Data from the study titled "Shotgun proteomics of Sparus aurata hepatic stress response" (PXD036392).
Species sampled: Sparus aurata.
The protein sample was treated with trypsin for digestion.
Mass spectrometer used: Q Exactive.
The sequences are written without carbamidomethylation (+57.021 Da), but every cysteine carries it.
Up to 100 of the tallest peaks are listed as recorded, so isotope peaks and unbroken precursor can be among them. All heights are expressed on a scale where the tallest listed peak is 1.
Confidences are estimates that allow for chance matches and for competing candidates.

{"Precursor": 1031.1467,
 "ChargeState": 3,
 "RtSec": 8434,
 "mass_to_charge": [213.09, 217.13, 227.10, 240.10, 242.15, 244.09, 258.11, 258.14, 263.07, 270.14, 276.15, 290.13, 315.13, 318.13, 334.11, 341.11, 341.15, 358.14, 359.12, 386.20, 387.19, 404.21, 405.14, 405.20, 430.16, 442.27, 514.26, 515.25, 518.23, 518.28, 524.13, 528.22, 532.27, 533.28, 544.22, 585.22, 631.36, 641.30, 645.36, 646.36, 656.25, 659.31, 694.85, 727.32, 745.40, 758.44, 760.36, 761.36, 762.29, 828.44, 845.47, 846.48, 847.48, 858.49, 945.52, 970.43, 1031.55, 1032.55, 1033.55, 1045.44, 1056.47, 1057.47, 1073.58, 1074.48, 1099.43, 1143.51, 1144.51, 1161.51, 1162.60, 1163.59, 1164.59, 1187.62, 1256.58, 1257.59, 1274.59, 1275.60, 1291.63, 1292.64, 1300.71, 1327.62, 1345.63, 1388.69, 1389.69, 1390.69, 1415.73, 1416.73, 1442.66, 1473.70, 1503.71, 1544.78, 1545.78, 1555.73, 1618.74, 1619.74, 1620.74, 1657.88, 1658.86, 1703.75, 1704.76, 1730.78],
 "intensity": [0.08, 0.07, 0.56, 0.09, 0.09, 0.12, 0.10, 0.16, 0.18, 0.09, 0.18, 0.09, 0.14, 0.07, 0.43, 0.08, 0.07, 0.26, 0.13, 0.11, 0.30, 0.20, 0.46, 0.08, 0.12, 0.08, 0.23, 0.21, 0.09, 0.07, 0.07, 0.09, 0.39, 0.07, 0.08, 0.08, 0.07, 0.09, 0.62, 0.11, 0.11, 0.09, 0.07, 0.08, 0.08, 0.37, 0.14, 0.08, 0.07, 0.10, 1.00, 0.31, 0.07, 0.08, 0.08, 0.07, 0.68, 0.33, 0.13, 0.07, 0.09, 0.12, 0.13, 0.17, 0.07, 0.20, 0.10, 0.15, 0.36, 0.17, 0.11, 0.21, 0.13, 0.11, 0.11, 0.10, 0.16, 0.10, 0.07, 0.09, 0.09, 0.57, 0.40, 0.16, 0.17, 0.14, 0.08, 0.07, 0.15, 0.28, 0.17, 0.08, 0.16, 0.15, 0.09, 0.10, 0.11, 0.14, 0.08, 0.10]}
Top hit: LSSAGGWTGQESLAQDDPEMWSLLQQEK (99%)
Theoretical neutral mass: 3090.4240 Da; Precursor error: -1.9 ppm; Matched intensity: 66%; Protein: Serine hydroxymethyltransferase (SHMT2, A0A671VP96); Residues: 84-111; Organism: Sparus aurata; Precursor neutral mass: 3090.418 Da; Specificity: one end was not made by the enzyme
Ion assignments: 213.09 = internal DP | 227.10 = internal PE | 240.10 = internal QE-H2O | 242.15 = internal LQ | 244.09 = internal QD | 258.11 = internal QE | 258.14 = y2-H2O+ | 270.14 = b3-H2O+ | 276.15 = y2+ | 290.13 = internal MW-CO | 315.13 = internal GQE | 318.13 = internal MW | 358.14 = internal PEM | 359.12 = internal QDD | 386.20 = y3-H2O+ | 387.19 = y3-NH3+ | 404.21 = y3+ | 430.16 = internal AQDD | 442.27 = internal SLLQ | 514.26 = y4-H2O+ | 515.25 = y4-NH3+ | 532.27 = y4+ | 533.28 = y4+ 13C | 544.22 = internal PEMW | 641.30 = b7-H2O+ | 645.36 = y5+ | 646.36 = y5+ 13C | 659.31 = b7+ | 694.85 = y11++ | 758.44 = y6+ | 760.36 = b8+ | 761.36 = b8+ 13C | 828.44 = y7-NH3+ | 845.47 = y7+ | 846.48 = y7+ 13C | 847.48 = y7+ 13C2 | 1056.47 = b11-H2O+ | 1057.47 = b11-NH3+ | 1074.48 = b11+ | 1143.51 = b12-H2O+ | 1144.51 = b12-H2O+ 13C | 1161.51 = b12+ | 1162.60 = y9+ | 1256.58 = b13-H2O+ | 1257.59 = b13-H2O+ 13C | 1274.59 = b13+ | 1275.60 = b13+ 13C | 1291.63 = y10+ | 1292.64 = y10+ 13C | 1327.62 = b14-H2O+ | 1345.63 = b14+ | 1388.69 = y11+ | 1389.69 = y11+ 13C | 1390.69 = y11+ 13C2 | 1473.70 = b15+ | 1503.71 = y12+ | 1618.74 = y13+ | 1619.74 = y13+ 13C | 1620.74 = y13+ 13C2 | 1703.75 = b17+ | 1704.76 = b17+ 13C